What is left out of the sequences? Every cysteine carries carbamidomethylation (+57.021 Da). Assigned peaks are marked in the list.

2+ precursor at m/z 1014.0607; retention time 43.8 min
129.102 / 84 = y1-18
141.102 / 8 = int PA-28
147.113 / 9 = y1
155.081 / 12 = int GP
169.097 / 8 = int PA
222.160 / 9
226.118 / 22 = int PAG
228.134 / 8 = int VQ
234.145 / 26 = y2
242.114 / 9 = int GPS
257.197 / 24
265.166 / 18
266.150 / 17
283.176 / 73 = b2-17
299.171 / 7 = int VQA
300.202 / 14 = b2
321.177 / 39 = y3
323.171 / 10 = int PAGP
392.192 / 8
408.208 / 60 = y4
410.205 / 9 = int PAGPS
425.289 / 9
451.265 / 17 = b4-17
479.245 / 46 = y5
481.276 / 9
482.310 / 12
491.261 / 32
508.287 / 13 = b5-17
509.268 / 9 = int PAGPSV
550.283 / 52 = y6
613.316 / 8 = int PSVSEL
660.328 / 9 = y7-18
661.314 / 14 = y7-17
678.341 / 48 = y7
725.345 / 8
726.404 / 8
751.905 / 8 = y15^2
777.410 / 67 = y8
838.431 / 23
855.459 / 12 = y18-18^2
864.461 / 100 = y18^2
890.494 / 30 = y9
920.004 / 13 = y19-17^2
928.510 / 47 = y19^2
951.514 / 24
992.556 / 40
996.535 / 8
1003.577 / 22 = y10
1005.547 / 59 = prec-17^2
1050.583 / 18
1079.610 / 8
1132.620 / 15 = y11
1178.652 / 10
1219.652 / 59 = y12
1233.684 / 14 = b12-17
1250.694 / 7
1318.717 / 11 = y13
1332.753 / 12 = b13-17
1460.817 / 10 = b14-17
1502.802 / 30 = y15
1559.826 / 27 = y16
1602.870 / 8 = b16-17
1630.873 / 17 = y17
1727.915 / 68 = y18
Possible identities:
#1 (carb)-KKPAGPSVSELIVQAASSSK (firm, 99%)
Molecular formula: C87H151N25O30
Matched intensity: 81%
Bonds covered: 18 of 19
Source protein: Histone H1.1 (H1-1, Q02539)
Residues: 36-55
Neutral mass: 2026.107 Da
Order not shown by the fragments: P6-S7

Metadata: The sample originates from Homo sapiens. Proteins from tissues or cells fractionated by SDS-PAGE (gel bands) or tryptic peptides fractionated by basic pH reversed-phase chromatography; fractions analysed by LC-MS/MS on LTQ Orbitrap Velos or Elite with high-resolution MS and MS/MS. Recorded for this sample: clinical group: histologically normal; time: fetal; material: testis; extract: basic reversed-phase peptide fractionation; method: basic reversed-phase fractionation, LTQ Orbitrap Elite; fraction: 22. The protein sample was treated with trypsin for digestion. The method of fragmentation was HCD.